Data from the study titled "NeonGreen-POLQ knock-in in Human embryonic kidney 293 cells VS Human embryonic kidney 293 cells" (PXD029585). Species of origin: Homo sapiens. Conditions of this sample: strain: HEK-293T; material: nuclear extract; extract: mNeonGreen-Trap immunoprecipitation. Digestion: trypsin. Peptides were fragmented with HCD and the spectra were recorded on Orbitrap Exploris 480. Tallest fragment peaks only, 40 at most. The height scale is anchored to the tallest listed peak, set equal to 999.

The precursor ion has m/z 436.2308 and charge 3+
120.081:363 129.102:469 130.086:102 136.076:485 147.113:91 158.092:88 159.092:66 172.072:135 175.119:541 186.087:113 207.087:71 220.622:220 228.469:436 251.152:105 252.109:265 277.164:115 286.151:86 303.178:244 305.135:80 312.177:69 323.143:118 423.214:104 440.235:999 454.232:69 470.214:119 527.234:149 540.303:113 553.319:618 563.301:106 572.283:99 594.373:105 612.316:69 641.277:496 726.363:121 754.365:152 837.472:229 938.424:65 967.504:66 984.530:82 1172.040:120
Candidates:
#1 HNAFGNIIHQR, probability 99%
Error: +1.2 ppm
Explained intensity: 69%
Taxon: Homo sapiens
Precursor neutral mass: 1305.671 Da
Stretches of unproven order: H1-N2
Explained peaks:
m/z 175.119: y1
m/z 303.178: y2
m/z 440.235: y3
m/z 220.622: y3^2
m/z 553.319: y4
m/z 277.164: y4^2
m/z 837.472: y7
m/z 984.530: y8
m/z 252.109: b2
m/z 323.143: b3
m/z 470.214: b4
m/z 527.234: b5
m/z 641.277: b6
m/z 754.365: b7
m/z 158.092: y1-NH3
m/z 286.151: y2-NH3
m/z 423.214: y3-NH3
m/z 967.504: y8-NH3
m/z 305.135: b3-H2O
m/z 726.363: a7
m/z 172.072: GN internal
m/z 186.087: NA internal
m/z 251.152: IH internal
m/z 120.081: immonium F